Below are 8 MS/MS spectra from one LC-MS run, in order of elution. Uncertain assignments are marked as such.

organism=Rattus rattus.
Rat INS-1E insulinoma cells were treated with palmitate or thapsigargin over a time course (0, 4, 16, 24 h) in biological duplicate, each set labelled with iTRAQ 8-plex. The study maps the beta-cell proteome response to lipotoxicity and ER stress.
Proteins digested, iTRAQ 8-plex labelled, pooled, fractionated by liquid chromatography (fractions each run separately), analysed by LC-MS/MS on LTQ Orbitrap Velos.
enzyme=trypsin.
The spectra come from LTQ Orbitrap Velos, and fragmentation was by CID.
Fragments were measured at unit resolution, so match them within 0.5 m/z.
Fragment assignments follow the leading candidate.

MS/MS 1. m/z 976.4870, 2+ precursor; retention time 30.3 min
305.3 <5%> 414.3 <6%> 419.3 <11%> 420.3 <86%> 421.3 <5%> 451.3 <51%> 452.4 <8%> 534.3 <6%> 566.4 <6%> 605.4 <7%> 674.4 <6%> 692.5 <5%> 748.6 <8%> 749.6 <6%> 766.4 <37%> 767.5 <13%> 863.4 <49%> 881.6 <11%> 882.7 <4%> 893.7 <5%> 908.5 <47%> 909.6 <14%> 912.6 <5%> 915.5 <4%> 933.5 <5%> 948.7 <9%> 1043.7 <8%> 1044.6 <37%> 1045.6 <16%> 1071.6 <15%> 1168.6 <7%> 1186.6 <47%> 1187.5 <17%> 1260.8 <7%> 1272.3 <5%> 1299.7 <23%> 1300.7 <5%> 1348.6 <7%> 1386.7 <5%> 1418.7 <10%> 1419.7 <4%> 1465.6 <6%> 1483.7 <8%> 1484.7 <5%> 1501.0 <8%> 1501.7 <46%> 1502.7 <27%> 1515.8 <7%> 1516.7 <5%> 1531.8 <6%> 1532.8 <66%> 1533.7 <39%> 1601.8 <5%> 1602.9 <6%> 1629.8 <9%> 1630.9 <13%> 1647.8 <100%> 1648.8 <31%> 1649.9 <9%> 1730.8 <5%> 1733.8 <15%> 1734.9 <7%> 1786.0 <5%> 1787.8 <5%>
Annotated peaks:
y1 +K[+304.2054] 451.3
y2 +D 566.4
y4 +LS 766.4
y5 +D 881.6
y6 +Y 1044.6
y8 +TD 1260.8
y10 +AS 1418.7
y11 +N[+0.9840] 1533.7
b1 +[+304.2054]-N 419.3
b2 +N[+0.9840] 534.3
b3 +A 605.4
b4 +S 692.5
b6 +TD 908.5
b7 +Y 1071.6
b8 +D 1186.6
b9 +L 1299.7
b10 +S 1386.7
b11 +D 1501.7
y4-H2O 748.6
y11-H2O 1515.8
b8-H2O 1168.6
b11-H2O 1483.7
y1 isotope 452.4
y4 isotope 767.5
y5 isotope 882.7
b6 isotope 909.6
y6 isotope 1045.6
b8 isotope 1187.5
b9 isotope 1300.7
y10 isotope 1419.7
b11 isotope 1502.7
Sequences that fit:
#1 [+304.2054]-NN[+0.9840]ASTDYDLSDK[+304.2054] | 65%
#2 [+304.2054]-N[+0.9840]NASTDYDLSDK[+304.2054] | 30%
Precursor neutral mass: 1950.959 Da

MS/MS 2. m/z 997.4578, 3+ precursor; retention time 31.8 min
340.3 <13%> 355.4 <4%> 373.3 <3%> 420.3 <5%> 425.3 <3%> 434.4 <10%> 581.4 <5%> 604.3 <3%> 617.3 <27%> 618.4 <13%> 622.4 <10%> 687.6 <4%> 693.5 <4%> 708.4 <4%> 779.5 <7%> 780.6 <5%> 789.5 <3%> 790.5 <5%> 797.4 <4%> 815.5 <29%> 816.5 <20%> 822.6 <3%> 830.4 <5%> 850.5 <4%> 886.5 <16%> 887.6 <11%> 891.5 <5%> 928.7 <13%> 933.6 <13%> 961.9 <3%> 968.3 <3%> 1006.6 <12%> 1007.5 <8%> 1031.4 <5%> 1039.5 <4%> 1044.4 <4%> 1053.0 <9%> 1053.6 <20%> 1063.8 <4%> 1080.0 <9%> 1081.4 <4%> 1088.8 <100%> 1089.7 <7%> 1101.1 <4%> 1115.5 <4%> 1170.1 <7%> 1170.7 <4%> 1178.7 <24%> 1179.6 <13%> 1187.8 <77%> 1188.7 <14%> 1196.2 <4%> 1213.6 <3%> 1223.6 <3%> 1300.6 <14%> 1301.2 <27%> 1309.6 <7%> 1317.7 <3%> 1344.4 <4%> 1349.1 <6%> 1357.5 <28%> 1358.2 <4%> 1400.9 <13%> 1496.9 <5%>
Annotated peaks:
y6 617.3
y8 +PT 815.5
y9 +A 886.5
y11 +TQ 1115.5
y13 +GH 1309.6
y22 2+ 1101.1
b1 +[+304.2054]-E 434.4
b3 +ST 622.4
b5 +PA 790.5
b6 +T 891.5
b7 +N[+0.9840] 1006.6
b9 +GC[+57.0215] 1223.6
b18 2+ 1053.0
b19 2+ +A 1088.8
b21 2+ +PT 1187.8
b23 2+ +PE 1300.6
b24 2+ +L 1357.5
b25 2+ +S 1400.9
y4-H2O 373.3
y8-H2O 797.4
b3-H2O 604.3
b21-H2O 2+ 1178.7
y6 isotope 618.4
y8 isotope 816.5
y9 isotope 887.6
b7 isotope 1007.5
Sequences that fit:
#1 [+304.2054]-ESTPATN[+0.9840]GC[+57.0215]TGDANGHTQAPTPELSTA | 95%
Monoisotopic mass: 2989.3514 Da; Share of listed intensity explained: 64%; Precursor neutral mass: 2989.352 Da

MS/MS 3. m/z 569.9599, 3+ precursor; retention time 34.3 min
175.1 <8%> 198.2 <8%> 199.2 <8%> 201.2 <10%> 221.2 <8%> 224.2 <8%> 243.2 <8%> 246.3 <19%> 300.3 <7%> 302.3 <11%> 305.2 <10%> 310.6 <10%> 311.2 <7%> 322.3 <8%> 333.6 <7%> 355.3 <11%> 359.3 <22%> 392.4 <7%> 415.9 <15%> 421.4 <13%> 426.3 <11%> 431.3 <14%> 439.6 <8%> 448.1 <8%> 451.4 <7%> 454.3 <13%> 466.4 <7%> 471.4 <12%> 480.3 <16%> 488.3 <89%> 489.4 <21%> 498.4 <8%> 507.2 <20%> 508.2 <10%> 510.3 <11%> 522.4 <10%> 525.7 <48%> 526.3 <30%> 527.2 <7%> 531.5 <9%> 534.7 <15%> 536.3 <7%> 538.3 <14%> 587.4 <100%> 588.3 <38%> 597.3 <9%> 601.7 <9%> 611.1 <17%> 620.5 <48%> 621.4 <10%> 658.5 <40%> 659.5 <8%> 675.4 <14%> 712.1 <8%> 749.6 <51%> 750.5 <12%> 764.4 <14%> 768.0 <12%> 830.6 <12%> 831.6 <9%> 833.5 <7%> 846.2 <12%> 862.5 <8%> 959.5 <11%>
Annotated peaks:
y1 +R 175.1
y2 +A 246.3
y3 +I 359.3
y4 +E 488.3
y5 +V 587.4
y6 +A 658.5
y8 +N[+0.9840]G 830.6
y8 2+ 415.9
y9 +E 959.5
y9 2+ 480.3
b1 +[+304.2054]-S 392.4
b2 +D 507.2
b3 +I 620.5
b4 +E 749.6
b7 2+ +EN[+0.9840]G 525.7
b9 2+ +AV 611.1
b10 2+ +E 675.4
y4-NH3 or y9-H2O 2+ 471.4
y4 isotope 489.4
y5 isotope 588.3
b3 isotope 621.4
y6 isotope 659.5
b4 isotope 750.5
Sequences that fit:
#1 [+304.2054]-SDIEEN[+0.9840]GAVEIAR | 90%
Monoisotopic mass: 1706.8630 Da; Share of listed intensity explained: 61%; Precursor neutral mass: 1706.858 Da

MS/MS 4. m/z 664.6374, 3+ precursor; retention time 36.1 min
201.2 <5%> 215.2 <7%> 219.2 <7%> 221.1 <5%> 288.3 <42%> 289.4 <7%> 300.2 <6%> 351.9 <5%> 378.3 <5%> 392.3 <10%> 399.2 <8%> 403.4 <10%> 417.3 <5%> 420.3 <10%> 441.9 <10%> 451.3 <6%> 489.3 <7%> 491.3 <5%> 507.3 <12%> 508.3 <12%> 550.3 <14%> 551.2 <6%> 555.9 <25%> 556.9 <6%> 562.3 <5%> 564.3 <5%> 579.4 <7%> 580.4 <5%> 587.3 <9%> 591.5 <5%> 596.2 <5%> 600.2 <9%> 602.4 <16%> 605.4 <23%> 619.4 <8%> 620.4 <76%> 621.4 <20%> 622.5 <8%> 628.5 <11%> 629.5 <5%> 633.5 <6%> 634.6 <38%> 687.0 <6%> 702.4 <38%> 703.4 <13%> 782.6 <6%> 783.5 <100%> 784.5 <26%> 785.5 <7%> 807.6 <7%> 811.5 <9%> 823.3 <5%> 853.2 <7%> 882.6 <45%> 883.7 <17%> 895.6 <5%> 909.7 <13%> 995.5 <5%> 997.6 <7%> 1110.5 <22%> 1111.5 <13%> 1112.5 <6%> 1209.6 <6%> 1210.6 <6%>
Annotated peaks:
y2 +IR 288.3
y3 +D 403.4
y4 +M[+15.9949] 550.3
y5 +T[-18.0106] 633.5
y8 +SDC[+57.0215] 995.5
y9 +D 1110.5
y9 2+ 555.9
y10 +V 1209.6
y10 2+ 605.4
y11 2+ +Y 687.0
b1 +[+304.2054]-D 420.3
b2 +S 507.3
b3 +L 620.4
b4 +Y 783.5
b5 +V 882.6
b5 2+ 441.9
b6 +D 997.6
b8 2+ +SD 600.2
b13 2+ 909.7
b3-H2O 602.4
b8-H2O 2+ 591.5
a1 392.3
y4 isotope 551.2
b3 isotope 621.4
b4 isotope 784.5
b5 isotope 883.7
y9 isotope 1111.5
Sequences that fit:
#1 [+304.2054]-DSLYVDSDC[+57.0215]T[-18.0106]M[+15.9949]DIR | 35%
#2 [+304.2054]-DSLYVDS[-18.0106]DC[+57.0215]TM[+15.9949]DIR | 30%
#3 [+304.2054]-DSLYVDSD[-18.0106]C[+57.0215]TM[+15.9949]DIR | 20%
Precursor neutral mass: 1990.890 Da

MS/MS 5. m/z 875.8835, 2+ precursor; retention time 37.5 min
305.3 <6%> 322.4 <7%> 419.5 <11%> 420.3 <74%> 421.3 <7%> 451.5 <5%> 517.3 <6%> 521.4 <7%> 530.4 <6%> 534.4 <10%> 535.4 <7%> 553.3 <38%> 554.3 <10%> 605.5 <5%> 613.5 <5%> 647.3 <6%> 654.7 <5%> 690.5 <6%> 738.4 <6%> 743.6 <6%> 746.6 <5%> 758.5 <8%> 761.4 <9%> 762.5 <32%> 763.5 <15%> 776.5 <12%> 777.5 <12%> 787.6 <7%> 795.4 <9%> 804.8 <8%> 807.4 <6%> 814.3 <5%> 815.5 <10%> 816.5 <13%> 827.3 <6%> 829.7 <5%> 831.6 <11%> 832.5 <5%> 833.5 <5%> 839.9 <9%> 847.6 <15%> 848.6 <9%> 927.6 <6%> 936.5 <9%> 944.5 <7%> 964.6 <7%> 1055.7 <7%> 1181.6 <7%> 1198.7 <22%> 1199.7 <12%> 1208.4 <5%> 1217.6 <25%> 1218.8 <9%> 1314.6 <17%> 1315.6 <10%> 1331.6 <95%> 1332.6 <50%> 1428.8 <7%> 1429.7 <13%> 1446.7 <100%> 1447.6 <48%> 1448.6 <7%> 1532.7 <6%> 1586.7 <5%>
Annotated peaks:
y2 +FR 322.4
y4 +C[+57.0215]A 553.3
y6 +FD 815.5
y7 +E 944.5
y10 +SGE 1217.6
y11 +N 1331.6
b1 +[+304.2054]-N[+0.9840] 420.3
b2 +N 534.4
b5 +SGE 807.4
b6 +E 936.5
b8 +FD 1198.7
b10 +C[+57.0215]A 1429.7
y2-NH3 305.3
y7-NH3 927.6
y11-NH3 1314.6
b2-NH3 517.3
b8-NH3 1181.6
b1 isotope 421.3
y4 isotope 554.3
b8 isotope 1199.7
y10 isotope 1218.8
y11-NH3 isotope 1315.6
y11 isotope 1332.6
Sequences that fit:
#1 [+304.2054]-N[+0.9840]NSGEEFDC[+57.0215]AFR | 80%
#2 [+304.2054]-NN[+0.9840]SGEEFDC[+57.0215]AFR | 15%
Precursor neutral mass: 1749.752 Da

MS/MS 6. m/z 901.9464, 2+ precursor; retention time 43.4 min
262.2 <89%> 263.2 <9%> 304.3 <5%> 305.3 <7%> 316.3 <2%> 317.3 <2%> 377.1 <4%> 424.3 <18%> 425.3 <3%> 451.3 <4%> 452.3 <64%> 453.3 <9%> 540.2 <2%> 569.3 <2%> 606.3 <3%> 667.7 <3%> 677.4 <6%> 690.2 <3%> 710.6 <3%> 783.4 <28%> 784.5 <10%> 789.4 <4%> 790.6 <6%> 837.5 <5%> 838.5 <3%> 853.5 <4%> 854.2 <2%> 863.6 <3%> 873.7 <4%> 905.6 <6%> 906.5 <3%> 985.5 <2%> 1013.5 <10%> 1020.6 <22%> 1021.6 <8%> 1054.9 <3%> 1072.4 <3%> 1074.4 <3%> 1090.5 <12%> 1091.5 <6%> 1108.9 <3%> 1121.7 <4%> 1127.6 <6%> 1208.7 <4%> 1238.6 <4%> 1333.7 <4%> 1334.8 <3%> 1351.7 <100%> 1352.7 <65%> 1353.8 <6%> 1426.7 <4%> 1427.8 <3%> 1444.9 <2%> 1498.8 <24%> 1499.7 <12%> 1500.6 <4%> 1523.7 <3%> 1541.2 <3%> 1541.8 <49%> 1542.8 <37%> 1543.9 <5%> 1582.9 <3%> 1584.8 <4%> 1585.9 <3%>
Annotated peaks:
y2 +SR 262.2
y3 +N[+0.9840] 377.1
y7 783.4
y9 +DD 1013.5
y12 +PQL 1351.7
b1 +[+304.2054]-F 452.3
b3 +PQ 677.4
b4 +L 790.6
b5 +D 905.6
b6 +D 1020.6
b7 +T 1121.7
b8 +S 1208.7
b10 +FA 1426.7
b11 +N[+0.9840] 1541.8
y12-H2O 1333.7
b11-H2O 1523.7
a1 424.3
b1 isotope 453.3
y7 isotope 784.5
b5 isotope 906.5
b6 isotope 1021.6
y12-H2O isotope 1334.8
y12 isotope 1352.7
b10 isotope 1427.8
b11 isotope 1542.8
Sequences that fit:
#1 [+304.2054]-FPQLDDTSFAN[+0.9840]SR | 99%
Monoisotopic mass: 1801.8789 Da; Share of listed intensity explained: 75%; Precursor neutral mass: 1801.878 Da

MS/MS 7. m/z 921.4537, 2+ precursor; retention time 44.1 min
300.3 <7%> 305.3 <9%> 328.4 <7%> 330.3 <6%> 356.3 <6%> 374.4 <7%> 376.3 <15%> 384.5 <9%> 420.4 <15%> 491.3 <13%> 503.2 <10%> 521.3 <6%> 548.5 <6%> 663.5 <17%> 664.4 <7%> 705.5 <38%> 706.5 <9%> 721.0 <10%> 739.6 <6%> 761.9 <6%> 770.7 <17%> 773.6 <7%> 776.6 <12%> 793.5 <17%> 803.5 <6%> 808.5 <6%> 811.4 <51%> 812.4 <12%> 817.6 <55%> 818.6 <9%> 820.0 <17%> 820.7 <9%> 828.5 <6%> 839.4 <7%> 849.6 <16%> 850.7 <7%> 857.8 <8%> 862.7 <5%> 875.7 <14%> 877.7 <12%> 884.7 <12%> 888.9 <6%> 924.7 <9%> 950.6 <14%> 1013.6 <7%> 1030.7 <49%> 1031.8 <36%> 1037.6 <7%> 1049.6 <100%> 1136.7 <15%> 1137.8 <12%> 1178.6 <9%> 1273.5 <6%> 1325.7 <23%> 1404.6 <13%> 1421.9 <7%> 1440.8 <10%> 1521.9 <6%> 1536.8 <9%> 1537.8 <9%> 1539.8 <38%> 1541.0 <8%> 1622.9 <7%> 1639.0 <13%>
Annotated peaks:
y3 +NSR 376.3
y4 +D 491.3
y6 +LT 705.5
y7 +D 820.7
y9 +IP 1030.7
y12 +EFD 1421.9
b1 +[+304.2054]-D 420.4
b4 +EFD 811.4
b5 +I 924.7
b7 +PD 1136.7
y7-NH3 803.5
y9-NH3 1013.6
b4-H2O 793.5
a2 521.3
a12 1639.0
y6 isotope 706.5
b4 isotope 812.4
y9 isotope 1031.8
b7 isotope 1137.8
Sequences that fit:
#1 [+304.2054]-DEFDIPDLTDNSR picked at isotope +1 | 90%
Monoisotopic mass: 1839.8793 Da; Share of listed intensity explained: 37%; Precursor neutral mass: 1840.893 Da (M+1 peak)

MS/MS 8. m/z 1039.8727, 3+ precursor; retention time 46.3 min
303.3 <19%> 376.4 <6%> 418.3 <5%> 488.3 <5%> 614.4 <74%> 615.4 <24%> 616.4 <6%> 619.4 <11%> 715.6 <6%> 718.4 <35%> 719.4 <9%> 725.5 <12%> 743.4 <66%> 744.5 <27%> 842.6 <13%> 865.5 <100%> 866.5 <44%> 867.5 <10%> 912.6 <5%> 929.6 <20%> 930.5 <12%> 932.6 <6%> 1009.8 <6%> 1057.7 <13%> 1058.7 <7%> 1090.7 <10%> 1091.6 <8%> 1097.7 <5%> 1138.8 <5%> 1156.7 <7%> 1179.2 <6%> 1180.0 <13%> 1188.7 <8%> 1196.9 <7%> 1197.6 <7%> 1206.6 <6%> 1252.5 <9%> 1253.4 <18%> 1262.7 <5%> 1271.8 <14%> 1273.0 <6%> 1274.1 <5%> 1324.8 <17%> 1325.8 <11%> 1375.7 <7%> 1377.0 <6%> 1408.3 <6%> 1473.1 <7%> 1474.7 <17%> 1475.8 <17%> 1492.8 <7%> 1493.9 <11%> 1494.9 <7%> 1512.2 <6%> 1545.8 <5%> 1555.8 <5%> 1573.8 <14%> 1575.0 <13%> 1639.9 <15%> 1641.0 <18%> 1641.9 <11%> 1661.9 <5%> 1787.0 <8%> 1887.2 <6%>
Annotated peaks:
y2 +QR 303.3
y3 +D 418.3
y5 +PV 614.4
y6 +E 743.4
y7 +V 842.6
y8 +S 929.6
y9 +Q 1057.7
y10 +V 1156.7
y11 +D 1271.8
b3 +[+304.2054]-DQA 619.4
b4 +V 718.4
b5 +F 865.5
b7 +PQ 1090.7
b9 +N[+0.9840]G 1262.7
b10 +L 1375.7
b11 +V 1474.7
b12 +V 1573.8
b21 2+ 1252.5
b24 2+ +PVD 1408.3
y6-H2O 725.5
y8-NH3 912.6
b12-H2O 1555.8
b20-H2O 2+ 1179.2
a12 1545.8
y5 isotope 615.4
b4 isotope 719.4
y6 isotope 744.5
b5 isotope 866.5
y8 isotope 930.5
y9 isotope 1058.7
b7 isotope 1091.6
b11 isotope 1475.8
b12 isotope 1575.0
Sequences that fit:
#1 [+304.2054]-DQAVFPQN[+0.9840]GLVVSSVDVQSVEPVDQR | 90%
Monoisotopic mass: 3116.5933 Da; Share of listed intensity explained: 71%; Precursor neutral mass: 3116.596 Da